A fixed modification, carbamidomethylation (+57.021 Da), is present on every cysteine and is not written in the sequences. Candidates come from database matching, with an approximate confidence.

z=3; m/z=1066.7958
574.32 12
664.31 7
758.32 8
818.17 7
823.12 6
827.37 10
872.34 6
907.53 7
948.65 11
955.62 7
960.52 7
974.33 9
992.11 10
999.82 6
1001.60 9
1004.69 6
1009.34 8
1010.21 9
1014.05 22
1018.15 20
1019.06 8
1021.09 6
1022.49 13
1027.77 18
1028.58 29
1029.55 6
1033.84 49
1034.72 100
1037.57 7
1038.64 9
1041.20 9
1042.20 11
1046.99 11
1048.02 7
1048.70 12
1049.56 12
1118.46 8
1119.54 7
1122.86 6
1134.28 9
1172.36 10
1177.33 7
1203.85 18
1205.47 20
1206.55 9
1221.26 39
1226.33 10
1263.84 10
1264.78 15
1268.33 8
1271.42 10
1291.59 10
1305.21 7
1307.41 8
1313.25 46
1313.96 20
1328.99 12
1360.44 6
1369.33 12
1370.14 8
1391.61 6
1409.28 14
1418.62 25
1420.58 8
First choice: YTVPLPSPVQDSENLS[Phospho]GESGSFYEGTDDK
Confidence: tentative, 55%
Next best: YTVPLPSPVQDS[Phospho]ENLSGESGSFYEGTDDK (tentative, 40%); YTVPLPS[Phospho]PVQDSENLSGESGSFYEGTDDK (doubtful, 5%)
Source protein: Microtubule-associated protein 2 (Map2, P20357)
Interpreted peaks (best match):
574.32 12 <b(5)>
664.31 7 <y(6)>
758.32 8 <b(7)>
818.17 7 <?>
823.12 6 <?>
827.37 10 <y(7)>
872.34 6 <?>
907.53 7 <?>
948.65 11 <b(18)-H3PO4^2>
955.62 7 <?>
960.52 7 <?>
974.33 9 <y(8)>
992.11 10 <b(19)-H3PO4^2>
999.82 6 <?>
1001.60 9 <y(18)^2>
1004.69 6 <?>
1009.34 8 <?>
1010.21 9 <?>
1014.05 22 <?>
1018.15 20 <?>
1019.06 8 <?>
1021.09 6 <?>
1022.49 13 <?>
1027.77 18 <?>
1028.58 29 <?>
1029.55 6 <?>
1033.84 49 <prec-H3PO4^3>
1034.72 100 <?>
1037.57 7 <?>
1038.64 9 <?>
1041.20 9 <b(19)^2>
1042.20 11 <?>
1046.99 11 <?>
1048.02 7 <?>
1048.70 12 <?>
1049.56 12 <?>
1118.46 8 <y(10)>
1119.54 7 <y(10) 13C>
1122.86 6 <y(20)^2>
1134.28 9 <?>
1172.36 10 <y(21)^2 or y(22)-H3PO4^2>
1177.33 7 <?>
1203.85 18 <?>
1205.47 20 <y(11)>
1206.55 9 <y(11) 13C>
1221.26 39 <y(22)^2>
1226.33 10 <?>
1263.84 10 <?>
1264.78 15 <y(23)^2>
1268.33 8 <b(23)^2>
1271.42 10 <?>
1291.59 10 <?>
1305.21 7 <?>
1307.41 8 <?>
1313.25 46 <y(24)^2>
1313.96 20 <?>
1328.99 12 <?>
1360.44 6 <?>
1369.33 12 <y(26)-H3PO4^2 or y(25)^2>
1370.14 8 <?>
1391.61 6 <y(13)>
1409.28 14 <?>
1418.62 25 <?>
1420.58 8 <?>

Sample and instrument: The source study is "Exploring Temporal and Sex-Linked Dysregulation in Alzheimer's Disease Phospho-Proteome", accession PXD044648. The sample was taken from Mus musculus. Experimental condition: material: hippocampus; time: 9 months of age; extract: TiO2-enriched phosphopeptides. Cleaved with trypsin. Precursors were fragmented using CID; instrument: LTQ Orbitrap Elite. Low-resolution MS/MS; allow 0.5 m/z on fragment masses.